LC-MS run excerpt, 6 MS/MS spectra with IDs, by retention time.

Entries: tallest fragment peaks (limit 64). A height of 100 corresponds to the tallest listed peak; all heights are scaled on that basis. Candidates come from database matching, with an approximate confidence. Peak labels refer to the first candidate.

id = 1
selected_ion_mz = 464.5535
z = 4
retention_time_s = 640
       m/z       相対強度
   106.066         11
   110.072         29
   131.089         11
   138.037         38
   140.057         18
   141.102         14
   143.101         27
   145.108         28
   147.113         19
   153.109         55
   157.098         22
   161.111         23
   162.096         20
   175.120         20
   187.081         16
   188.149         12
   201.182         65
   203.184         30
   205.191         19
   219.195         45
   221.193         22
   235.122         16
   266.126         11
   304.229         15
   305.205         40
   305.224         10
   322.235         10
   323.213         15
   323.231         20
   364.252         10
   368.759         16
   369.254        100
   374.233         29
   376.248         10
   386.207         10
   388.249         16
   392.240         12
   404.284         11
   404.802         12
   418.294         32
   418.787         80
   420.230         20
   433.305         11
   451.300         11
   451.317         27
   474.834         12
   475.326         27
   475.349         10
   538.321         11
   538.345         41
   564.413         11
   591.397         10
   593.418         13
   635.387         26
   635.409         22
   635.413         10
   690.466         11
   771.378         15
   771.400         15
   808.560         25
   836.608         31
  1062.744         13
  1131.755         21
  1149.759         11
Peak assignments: 451.317 y1 +K[iTRAQ8plex], 538.345 y2 +S, 635.409 y3 +P, 369.254 b1^2 +[iTRAQ8plex]-K[iTRAQ8plex], 418.787 b2^2 +V, 475.326 b3^2 +I, 1062.744 b4 +I, 1149.759 b5 +S, 433.305 y1-H2O, 1131.755 b5-H2O
Top hit: [iTRAQ8plex]-K[iTRAQ8plex]VIISAPSK[iTRAQ8plex]
ID confidence: 99%

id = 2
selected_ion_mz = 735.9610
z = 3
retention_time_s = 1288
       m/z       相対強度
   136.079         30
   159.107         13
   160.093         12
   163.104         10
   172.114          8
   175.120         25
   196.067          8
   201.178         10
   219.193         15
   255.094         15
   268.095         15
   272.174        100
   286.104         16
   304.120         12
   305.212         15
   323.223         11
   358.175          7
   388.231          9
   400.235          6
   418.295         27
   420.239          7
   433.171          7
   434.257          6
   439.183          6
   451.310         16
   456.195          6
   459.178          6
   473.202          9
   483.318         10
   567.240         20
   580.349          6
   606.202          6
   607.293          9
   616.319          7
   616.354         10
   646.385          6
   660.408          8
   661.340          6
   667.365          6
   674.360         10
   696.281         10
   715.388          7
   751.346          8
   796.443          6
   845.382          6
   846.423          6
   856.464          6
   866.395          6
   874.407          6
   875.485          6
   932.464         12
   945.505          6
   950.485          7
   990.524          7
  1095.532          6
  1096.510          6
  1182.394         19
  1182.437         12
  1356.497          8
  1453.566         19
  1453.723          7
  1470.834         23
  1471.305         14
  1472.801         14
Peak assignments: 175.120 y1 +R, 272.174 y2 +P, 607.293 y5 +GYD, 751.346 y7 +GS, 1453.566 y13, 304.120 b3 +[Acetyl]-SSS, 286.104 b3-H2O, 433.171 b4-H2O, 136.079 imm Y
Top hit: [Acetyl]-SSSFGSSAPPYDDDGSGYDPR
ID confidence: 90%

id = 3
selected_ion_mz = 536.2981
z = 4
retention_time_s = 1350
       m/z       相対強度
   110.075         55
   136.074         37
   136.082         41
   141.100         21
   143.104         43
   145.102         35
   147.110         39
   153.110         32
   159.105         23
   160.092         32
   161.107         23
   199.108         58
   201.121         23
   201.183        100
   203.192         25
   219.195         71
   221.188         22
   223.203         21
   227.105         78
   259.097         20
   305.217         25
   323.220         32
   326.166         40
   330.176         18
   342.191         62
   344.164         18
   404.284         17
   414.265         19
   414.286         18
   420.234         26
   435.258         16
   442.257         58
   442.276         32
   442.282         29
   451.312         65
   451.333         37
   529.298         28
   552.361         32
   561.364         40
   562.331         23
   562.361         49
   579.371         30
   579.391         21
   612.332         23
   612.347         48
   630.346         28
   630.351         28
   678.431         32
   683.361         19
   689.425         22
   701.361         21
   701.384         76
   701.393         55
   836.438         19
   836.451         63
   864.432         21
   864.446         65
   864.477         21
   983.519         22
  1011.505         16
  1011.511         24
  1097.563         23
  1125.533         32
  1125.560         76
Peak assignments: 451.312 y1 +K[iTRAQ8plex], 579.371 y2 +Q, 678.431 y3 +V, 442.276 b1 +[iTRAQ8plex]-H, 529.298 b2 +S, 630.351 b3 +T, 701.393 b4 +A, 864.446 b5 +Y, 1011.511 b6 +F, 1125.560 b7 +N, 561.364 y2-H2O, 562.361 y2-NH3, 612.347 b3-H2O, 683.361 b4-H2O, 342.191 b4-H2O^2, 836.451 a5, 983.519 a6, 1097.563 a7, 136.074 imm Y
Top hit: [iTRAQ8plex]-HSTAYFNLPEVQK[iTRAQ8plex]
ID confidence: 99%

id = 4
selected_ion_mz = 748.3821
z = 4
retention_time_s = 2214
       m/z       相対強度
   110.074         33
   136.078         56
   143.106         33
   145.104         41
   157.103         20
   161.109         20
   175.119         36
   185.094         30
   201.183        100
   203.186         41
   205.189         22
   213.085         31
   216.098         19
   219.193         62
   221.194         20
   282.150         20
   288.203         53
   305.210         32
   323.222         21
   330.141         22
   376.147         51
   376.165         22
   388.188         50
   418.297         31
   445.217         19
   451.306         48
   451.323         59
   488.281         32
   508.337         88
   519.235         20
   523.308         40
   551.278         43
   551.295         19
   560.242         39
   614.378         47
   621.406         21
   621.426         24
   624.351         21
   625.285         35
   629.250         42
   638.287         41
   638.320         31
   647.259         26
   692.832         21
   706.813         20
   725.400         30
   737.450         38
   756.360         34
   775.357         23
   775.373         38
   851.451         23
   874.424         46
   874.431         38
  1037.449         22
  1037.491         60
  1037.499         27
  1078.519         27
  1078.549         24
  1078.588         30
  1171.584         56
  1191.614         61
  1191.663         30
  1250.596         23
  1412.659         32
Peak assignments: 451.323 y1 +K[iTRAQ8plex], 508.337 y2 +G, 621.426 y3 +L, 551.278 b2 +[iTRAQ8plex]-MD, 638.320 b3 +S, 775.373 b4 +H, 388.188 b4^2, 874.431 b5 +V, 1037.499 b6 +Y, 625.285 b8^2 +PD, 1412.659 b9 +Y, 706.813 b9^2, 756.360 b10^2 +V, 376.147 int YPD, 110.074 imm H, 136.078 imm Y, 305.210 whole tag
Top hit: [iTRAQ8plex]-MDSHVYPDYVVPPSYDSLLGK[iTRAQ8plex]
ID confidence: 99%

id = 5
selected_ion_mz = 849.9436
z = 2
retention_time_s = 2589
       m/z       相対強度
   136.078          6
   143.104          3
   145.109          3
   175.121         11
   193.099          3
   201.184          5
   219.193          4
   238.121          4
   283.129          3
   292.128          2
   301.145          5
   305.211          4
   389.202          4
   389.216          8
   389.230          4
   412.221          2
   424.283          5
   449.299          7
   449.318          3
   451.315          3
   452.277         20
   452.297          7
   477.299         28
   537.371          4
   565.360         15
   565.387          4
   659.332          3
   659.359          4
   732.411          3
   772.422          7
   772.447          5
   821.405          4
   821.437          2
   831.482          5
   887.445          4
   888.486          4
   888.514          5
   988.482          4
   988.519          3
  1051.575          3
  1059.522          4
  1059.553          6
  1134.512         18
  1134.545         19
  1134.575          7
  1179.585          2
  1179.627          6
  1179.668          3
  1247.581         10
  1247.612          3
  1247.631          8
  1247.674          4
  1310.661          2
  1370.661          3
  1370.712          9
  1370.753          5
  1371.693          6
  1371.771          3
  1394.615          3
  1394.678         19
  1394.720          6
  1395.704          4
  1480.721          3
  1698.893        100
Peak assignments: 175.121 y1 +R, 389.216 y3 +VD, 821.405 y7, 1134.545 y10 +PSE, 1247.631 y11 +L, 452.277 b1 +[iTRAQ8plex]-F, 565.360 b2 +L, 424.283 a1, 537.371 a2, 1698.893 p, 305.211 whole tag
Top hit: [iTRAQ8plex]-FLPSEFGLDVDR
ID confidence: 90%

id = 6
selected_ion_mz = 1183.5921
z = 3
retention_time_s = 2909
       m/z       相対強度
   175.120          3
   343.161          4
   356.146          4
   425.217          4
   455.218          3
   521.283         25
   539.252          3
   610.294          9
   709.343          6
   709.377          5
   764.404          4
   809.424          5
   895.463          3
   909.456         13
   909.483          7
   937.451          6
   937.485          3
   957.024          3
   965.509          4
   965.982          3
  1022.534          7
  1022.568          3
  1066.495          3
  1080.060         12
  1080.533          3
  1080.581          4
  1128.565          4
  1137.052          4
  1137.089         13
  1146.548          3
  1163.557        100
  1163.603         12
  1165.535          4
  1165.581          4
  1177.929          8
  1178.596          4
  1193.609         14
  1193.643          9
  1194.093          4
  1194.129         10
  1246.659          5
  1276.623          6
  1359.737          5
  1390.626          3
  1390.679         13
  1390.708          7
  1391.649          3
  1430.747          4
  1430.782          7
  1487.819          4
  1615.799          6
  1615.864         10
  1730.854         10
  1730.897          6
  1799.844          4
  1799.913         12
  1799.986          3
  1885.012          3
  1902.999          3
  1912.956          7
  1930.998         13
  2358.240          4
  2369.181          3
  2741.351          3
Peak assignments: 175.120 y1 +R, 425.217 y3 +SY, 539.252 y4 +N, 610.294 y5 +A, 709.377 y6 +V, 937.485 y8 +EV, 1163.557 y10 +PE, 1390.708 y12 +NL, 521.283 b2 +[iTRAQ8plex]-TD, 1246.659 b9, 1359.737 b10 +L, 1430.782 b11 +A, 1487.819 b12 +G, 1730.897 b14 +EN, 909.456 b15^2 +S, 1930.998 b16 +I, 1022.568 b17^2 +I, 1080.060 b18^2 +D, 1137.089 b19^2 +N, 1193.643 b20^2 +L, 2741.351 b23 +PEE, 1146.548 y10-NH3, 1799.913 b15-H2O, 957.024 b16-H2O^2, 1128.565 b19-NH3^2, 2369.181 b20-NH3, 1177.929 p-NH3^3, 343.161 int IDN, 356.146 int PEE
Top hit: [iTRAQ8plex]-TDSRPSIANLAGENSIIDNLPEEVVANSYR
ID confidence: 99%

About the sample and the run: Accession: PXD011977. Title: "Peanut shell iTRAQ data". Biological source: Arachis hypogaea. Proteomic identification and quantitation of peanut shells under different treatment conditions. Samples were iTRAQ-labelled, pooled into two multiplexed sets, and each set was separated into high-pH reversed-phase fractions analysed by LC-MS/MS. Proteolysis: trypsin. Recorded on TripleTOF 5600.